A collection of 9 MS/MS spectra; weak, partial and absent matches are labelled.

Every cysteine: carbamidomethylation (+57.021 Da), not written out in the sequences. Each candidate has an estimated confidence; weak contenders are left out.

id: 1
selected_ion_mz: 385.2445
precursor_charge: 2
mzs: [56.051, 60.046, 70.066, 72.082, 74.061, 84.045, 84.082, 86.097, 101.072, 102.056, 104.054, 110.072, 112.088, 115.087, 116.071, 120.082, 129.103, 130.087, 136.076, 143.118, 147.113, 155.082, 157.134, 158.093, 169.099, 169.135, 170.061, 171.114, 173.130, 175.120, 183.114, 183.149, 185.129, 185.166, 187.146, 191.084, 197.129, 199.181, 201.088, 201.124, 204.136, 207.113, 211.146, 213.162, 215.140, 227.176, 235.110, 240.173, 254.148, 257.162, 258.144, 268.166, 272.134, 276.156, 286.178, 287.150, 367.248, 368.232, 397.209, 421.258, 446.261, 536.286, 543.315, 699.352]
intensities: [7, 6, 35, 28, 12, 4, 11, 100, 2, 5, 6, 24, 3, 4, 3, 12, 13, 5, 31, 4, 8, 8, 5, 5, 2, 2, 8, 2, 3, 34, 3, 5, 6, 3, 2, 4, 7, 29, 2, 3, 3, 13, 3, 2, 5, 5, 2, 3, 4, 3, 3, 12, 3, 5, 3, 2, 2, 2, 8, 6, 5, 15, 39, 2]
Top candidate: LLPGIEK
Estimated probability: 30%
Precursor neutral mass: 768.474 Da
Ions assigned: 86.097 (L/I immonium), 543.315 (y5), 70.066 (P immonium), 199.181 (a2), 129.103 (y1-H2O), 268.166 (LPG internal), 84.082 (K-NH3 immonium), 147.113 (y1), 397.209 (PGIE internal), 130.087 (y1-NH3), 102.056 (E immonium), 446.261 (y4), 227.176 (b2), 276.156 (y2), 84.045 (E-H2O immonium), 258.144 (y2-H2O)

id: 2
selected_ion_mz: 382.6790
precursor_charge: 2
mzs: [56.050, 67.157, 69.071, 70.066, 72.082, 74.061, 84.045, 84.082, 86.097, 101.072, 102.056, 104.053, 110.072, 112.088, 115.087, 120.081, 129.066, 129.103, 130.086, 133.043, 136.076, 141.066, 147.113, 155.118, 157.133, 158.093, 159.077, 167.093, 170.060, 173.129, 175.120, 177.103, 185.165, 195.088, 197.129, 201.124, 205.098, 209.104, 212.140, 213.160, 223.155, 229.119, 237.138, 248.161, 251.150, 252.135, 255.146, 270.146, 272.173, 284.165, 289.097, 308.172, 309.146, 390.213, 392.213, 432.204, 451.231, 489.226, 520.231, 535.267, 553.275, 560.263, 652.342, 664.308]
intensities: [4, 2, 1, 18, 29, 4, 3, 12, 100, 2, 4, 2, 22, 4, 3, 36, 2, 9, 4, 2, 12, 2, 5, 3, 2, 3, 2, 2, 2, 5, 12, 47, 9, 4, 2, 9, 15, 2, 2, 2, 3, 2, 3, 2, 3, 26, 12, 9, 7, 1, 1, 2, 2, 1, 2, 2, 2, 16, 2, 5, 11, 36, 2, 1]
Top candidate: GFAGCPR
Estimated probability: 85%
Mods: only the fixed ones; Protein match: Threonine synthase (thrC1, A0ABY3YSP5); Taxon: Streptomyces rimosus; Precursor neutral mass: 763.343 Da; Stretches of unproven order: G1-F2
Ions assigned: 177.103 (a2), 120.081 (F immonium), 560.263 (y5), 70.066 (P immonium), 489.226 (y4), 205.098 (b2), 175.120 (y1), 255.146 (y2-NH3), 272.173 (y2), 112.088 (R-NH3 immonium), 158.093 (y1-NH3), 133.043 (C(cam) immonium), 432.204 (y3), 289.097 (AGC internal)

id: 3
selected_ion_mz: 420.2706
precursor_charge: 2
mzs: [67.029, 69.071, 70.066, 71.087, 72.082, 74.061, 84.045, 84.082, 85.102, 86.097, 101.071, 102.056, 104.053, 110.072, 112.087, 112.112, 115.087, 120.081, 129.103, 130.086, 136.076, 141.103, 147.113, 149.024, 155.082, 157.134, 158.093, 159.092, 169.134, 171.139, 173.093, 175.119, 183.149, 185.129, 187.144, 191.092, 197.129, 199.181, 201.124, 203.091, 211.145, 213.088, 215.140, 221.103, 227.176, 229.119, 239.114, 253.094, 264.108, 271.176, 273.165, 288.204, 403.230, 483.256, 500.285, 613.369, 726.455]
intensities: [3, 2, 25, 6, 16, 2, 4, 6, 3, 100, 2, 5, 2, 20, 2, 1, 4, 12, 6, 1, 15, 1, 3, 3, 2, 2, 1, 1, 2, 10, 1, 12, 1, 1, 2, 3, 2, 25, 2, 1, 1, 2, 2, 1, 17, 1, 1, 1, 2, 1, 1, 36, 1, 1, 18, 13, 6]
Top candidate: ILLPDLR
Estimated probability: 95%
Mods: none; Precursor neutral mass: 838.527 Da; Stretches of unproven order: none
Ions assigned: 86.097 (L/I immonium), 288.204 (y2), 199.181 (a2), 70.066 (P immonium), 500.285 (y4), 227.176 (b2), 613.369 (y5), 175.119 (y1), 726.455 (y6), 201.124 (DL-CO internal), 112.087 (R-NH3 immonium), 213.088 (PD internal), 483.256 (y4-NH3), 158.093 (y1-NH3), 403.230 (y3), 271.176 (y2-NH3), 183.149 (LP-CO internal), 211.145 (LP internal), 229.119 (DL internal)

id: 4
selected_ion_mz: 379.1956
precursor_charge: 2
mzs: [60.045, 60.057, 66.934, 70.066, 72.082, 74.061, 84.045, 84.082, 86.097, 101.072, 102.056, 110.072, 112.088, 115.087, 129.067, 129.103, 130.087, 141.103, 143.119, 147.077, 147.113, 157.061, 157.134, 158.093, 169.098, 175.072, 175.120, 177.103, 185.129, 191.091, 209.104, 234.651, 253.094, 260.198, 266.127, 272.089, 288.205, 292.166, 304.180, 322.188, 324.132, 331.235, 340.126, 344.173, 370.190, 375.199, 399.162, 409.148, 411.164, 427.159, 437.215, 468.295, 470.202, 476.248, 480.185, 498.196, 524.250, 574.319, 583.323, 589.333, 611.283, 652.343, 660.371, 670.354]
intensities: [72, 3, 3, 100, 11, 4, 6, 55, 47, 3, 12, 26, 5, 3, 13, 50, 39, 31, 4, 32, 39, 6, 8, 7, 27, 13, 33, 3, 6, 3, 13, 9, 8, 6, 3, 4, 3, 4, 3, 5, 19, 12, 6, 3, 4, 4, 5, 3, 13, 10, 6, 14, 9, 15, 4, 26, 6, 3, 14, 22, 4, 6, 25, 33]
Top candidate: no reliable match
Precursor neutral mass: 756.377 Da

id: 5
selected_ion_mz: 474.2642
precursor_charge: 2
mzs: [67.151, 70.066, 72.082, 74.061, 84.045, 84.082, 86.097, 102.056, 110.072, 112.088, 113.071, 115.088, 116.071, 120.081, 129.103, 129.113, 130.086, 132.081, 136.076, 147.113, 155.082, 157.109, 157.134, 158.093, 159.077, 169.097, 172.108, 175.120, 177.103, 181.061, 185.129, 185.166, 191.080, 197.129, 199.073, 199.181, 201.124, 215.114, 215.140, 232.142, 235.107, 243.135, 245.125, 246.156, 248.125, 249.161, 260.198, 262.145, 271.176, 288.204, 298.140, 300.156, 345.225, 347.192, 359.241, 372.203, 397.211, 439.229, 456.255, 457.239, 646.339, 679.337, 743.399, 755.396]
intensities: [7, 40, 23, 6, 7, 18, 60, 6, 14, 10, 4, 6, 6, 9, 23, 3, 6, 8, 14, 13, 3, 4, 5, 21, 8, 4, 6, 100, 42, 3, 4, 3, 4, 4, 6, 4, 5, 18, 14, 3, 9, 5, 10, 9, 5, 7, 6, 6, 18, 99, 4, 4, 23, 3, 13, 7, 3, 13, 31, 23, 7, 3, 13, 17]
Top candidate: no confident match
Precursor neutral mass: 946.514 Da

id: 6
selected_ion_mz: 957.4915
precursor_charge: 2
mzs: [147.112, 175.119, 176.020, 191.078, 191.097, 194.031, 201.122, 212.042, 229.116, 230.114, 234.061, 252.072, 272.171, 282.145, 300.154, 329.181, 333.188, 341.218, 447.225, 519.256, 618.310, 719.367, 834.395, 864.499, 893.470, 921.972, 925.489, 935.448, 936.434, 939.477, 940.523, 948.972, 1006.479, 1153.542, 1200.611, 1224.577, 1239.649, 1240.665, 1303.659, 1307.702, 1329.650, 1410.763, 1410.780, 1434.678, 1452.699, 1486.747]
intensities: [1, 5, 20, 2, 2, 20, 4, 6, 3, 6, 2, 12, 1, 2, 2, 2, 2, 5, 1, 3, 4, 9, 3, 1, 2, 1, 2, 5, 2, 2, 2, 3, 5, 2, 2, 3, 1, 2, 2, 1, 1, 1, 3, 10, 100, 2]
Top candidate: none found
Precursor neutral mass: 1912.968 Da

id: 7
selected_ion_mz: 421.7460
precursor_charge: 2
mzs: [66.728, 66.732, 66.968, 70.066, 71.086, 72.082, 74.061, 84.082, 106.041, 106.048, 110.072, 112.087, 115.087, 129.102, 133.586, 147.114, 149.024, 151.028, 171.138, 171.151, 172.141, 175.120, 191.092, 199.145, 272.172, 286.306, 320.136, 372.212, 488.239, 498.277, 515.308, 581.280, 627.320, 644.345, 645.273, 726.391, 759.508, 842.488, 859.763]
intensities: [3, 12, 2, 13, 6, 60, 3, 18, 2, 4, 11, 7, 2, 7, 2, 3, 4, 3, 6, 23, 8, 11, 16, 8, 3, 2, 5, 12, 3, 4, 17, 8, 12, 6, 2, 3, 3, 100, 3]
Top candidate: VVESRPR
Estimated probability: 85%
Mods: none; Protein match: Polyketide cyclase / dehydrase and lipid transport (SRIMR7_04980, A0ABY3YU88); Taxon: Streptomyces rimosus; Precursor neutral mass: 841.477 Da; Stretches of unproven order: S4-R5
Ions assigned: 842.488 (parent), 72.082 (V immonium), 171.151 (a2), 515.308 (y4), 70.066 (P immonium), 627.320 (y5-NH3), 372.212 (y6++), 175.120 (y1), 199.145 (b2), 112.087 (R-NH3 immonium), 644.345 (y5), 498.277 (y4-NH3), 726.391 (y6-NH3), 272.172 (y2)

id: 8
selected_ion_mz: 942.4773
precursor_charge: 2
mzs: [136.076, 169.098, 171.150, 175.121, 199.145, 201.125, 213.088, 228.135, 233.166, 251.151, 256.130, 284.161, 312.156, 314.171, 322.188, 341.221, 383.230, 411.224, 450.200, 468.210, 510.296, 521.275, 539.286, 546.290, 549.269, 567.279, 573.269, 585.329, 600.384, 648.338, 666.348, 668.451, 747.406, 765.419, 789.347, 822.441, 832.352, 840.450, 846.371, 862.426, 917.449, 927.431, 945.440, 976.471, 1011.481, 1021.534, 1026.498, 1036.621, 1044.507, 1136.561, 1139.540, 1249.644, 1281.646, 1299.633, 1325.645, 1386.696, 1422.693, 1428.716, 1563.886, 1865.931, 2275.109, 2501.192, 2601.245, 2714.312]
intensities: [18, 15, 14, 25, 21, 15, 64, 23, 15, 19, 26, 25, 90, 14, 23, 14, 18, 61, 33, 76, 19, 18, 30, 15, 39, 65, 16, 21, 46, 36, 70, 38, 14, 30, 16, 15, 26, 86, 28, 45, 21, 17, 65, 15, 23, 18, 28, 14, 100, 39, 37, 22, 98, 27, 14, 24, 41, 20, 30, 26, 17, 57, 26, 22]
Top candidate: IAAGMESEGVVPGTPDVVVG
Estimated probability: 90%
Mods: none; Protein match: 4-hydroxy-3-methylbut-2-en-1-yl diphosphate synthase (flavodoxin) (ispG1, A0ABY3YV67); Taxon: Streptomyces rimosus; Precursor neutral mass: 1882.940 Da; Stretches of unproven order: I1-E6, S7-E8, P12-T14, P15-G20
Ions assigned: 1044.507 (b11), 312.156 (PDV internal), 840.450 (y9), 468.210 (PGTPD internal), 945.440 (b10), 567.279 (PGTPDV internal), 411.224 (PDVV internal), 1026.498 (b11-H2O), 846.371 (b9), 1299.633 (b14), 256.130 (PGT internal), 585.329 (y6), 917.449 (a10), 510.296 (PDVVV internal), 927.431 (b10-H2O), 789.347 (b8), 573.269 (b6), 822.441 (y9-H2O), 314.171 (DVV internal)

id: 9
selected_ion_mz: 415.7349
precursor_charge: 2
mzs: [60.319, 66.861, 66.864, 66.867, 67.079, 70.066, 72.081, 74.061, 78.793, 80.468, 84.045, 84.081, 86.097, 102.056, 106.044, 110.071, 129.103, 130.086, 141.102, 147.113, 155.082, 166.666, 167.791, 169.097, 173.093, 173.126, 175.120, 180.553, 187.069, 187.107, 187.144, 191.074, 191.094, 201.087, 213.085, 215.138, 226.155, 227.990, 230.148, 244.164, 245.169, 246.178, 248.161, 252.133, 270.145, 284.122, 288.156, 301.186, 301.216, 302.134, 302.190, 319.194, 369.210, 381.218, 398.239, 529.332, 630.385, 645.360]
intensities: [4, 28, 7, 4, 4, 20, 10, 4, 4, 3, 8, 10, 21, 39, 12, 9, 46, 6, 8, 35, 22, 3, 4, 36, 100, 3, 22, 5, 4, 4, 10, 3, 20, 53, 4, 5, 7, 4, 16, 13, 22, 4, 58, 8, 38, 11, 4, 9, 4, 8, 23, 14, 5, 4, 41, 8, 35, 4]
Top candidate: AETLPATK
Estimated probability: 65%
Precursor neutral mass: 829.455 Da
Ions assigned: 173.093 (a2), 248.161 (y2), 201.087 (b2), 129.103 (y1-H2O), 398.239 (y4-H2O), 102.056 (E immonium), 270.145 (PAT internal), 169.097 (PA internal), 147.113 (y1), 630.385 (y6), 86.097 (L/I immonium), 70.066 (P immonium), 230.148 (y2-H2O), 319.194 (y3), 284.122 (b3-H2O), 84.081 (K-NH3 immonium), 187.144 (TL-CO internal), 301.186 (y3-H2O), 252.133 (PAT-H2O internal), 84.045 (E-H2O immonium), 302.134 (b3), 141.102 (PA-CO internal), 529.332 (y5), 130.086 (y1-NH3), 215.138 (TL internal), 74.061 (T immonium)

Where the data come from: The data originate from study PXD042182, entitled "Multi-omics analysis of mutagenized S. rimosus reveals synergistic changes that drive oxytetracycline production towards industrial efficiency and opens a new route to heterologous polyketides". Derived from Streptomyces rimosus subsp. rimosus. The enzyme used for digestion was trypsin. Measurements were performed with Q Exactive HF as the instrument. Charge deconvolution was applied to those fragments whose charge was readable.